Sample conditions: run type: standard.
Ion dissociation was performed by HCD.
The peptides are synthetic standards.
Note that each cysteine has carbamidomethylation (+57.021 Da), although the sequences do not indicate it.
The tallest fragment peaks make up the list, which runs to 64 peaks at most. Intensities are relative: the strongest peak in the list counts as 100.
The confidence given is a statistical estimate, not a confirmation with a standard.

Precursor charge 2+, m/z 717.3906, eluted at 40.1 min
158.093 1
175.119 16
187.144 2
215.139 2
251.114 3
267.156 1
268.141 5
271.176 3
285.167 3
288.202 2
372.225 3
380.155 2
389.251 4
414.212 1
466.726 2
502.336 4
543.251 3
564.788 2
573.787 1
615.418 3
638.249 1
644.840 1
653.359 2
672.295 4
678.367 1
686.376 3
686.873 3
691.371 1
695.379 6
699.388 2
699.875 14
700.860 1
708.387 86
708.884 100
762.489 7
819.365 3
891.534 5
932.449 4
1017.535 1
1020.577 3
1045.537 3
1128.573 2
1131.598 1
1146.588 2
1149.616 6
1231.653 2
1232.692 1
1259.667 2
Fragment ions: 175.12 -> y1, 288.20 -> y2, 389.25 -> y3, 502.34 -> y4, 615.42 -> y5, 762.49 -> y6, 891.53 -> y7, 1020.58 -> y8, 1149.62 -> y9, 653.36 -> y10²⁺, 285.17 -> b2, 414.21 -> b3, 543.25 -> b4, 672.30 -> b5, 819.37 -> b6, 932.45 -> b7, 466.73 -> b7²⁺, 1045.54 -> b8, 1146.59 -> b9, 573.79 -> b9²⁺, 1259.67 -> b10, 158.09 -> y1-NH3, 271.18 -> y2-NH3, 372.23 -> y3-NH3, 1131.60 -> y9-H2O, 644.84 -> y10-NH3²⁺, 267.16 -> b2-H2O, 268.14 -> b2-NH3, 1128.57 -> b9-H2O, 564.79 -> b9-H2O²⁺, 1017.54 -> a8, 708.39 -> parent-H2O²⁺, 708.88 -> parent-NH3²⁺, 187.14 -> internal LT-CO, 215.14 -> internal LT
Peptide call: QREEEFLLTIR, probability 99%
Calculated mass: 1432.7674 Da
Error: -0.5 ppm
Share of listed intensity explained: 88%